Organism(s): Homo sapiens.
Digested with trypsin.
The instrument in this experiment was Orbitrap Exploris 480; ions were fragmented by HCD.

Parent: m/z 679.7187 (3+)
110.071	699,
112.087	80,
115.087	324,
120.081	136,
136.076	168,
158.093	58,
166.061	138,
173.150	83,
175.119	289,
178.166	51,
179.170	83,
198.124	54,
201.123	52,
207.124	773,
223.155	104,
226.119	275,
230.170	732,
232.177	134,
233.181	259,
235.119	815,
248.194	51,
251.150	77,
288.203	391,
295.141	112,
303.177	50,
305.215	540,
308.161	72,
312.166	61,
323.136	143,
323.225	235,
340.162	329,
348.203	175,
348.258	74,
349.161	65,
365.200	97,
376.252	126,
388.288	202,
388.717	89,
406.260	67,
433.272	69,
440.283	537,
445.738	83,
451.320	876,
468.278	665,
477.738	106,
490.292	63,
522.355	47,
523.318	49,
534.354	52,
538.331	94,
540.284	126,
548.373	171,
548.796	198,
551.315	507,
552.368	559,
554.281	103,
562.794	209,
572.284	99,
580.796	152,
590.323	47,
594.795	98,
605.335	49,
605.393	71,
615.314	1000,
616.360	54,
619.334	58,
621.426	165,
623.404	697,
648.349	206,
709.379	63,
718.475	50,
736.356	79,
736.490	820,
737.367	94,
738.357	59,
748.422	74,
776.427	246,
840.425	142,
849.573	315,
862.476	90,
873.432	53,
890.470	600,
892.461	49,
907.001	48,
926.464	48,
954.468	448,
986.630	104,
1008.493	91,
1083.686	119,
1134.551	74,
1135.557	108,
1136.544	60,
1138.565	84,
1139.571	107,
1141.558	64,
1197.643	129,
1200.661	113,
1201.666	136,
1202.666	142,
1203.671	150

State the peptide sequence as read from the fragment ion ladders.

Precursor neutral mass is 2036.134 Da (m/z 679.7187, charge state 3+).

Stepping through the y ions from the C-terminus, beginning from water plus a proton (19.018):
y1 451.320: +432.302 = K(+304.21)
y2 552.368: +101.048 = T
y3 623.404: +71.036 = A
y4 736.490: +113.086 = L/I
y5 849.573: +113.083 = L/I
y6 986.630: +137.057 = H
y7 1083.686: +97.056 = P
The gap from the last y ion to the whole peptide (MH+) is 953.46, which corresponds to an unresolved gap

b-ion series, N-terminus onward, starting at 1.007 (a proton):
b1 468.278: +467.271 = Y with the terminal +304.21
b2 615.314: +147.036 = M(+15.99)
b4 840.425: +225.111 = a mass that would fit P + Q
b5 954.468: +114.043 = N

Sequence with mass gaps: (+304.21)-YM(+15.99)(225.111 Da)NPHLLATK(+304.21). L is written for L/I.

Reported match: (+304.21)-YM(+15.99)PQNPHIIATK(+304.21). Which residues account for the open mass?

PQ weighs 225.111, for the gap of 225.111.
Its calculated mass is 2036.137 Da, and the precursor gives 2036.134.

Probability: 0.99
Annotated peaks: immonium H (110.071), immonium Y (136.076), cleaved tag (305.215), int PQN (340.162), int PHI (348.203), int NPH (349.161), a(1) (440.283), y(1) (451.320), b(1) (468.278), y(2)-H2O (534.354), b(2)-CH4SO (551.315), y(2) (552.368), b(7)++ (594.795), y(3)-H2O (605.393), b(2) (615.314), y(3) (623.404), y(4)-H2O (718.475), y(4) (736.490), b(4)-CH4SO (776.427), b(4) (840.425), y(5) (849.573), b(5)-CH4SO (890.470), b(5) (954.468), y(6) (986.630), y(7) (1083.686)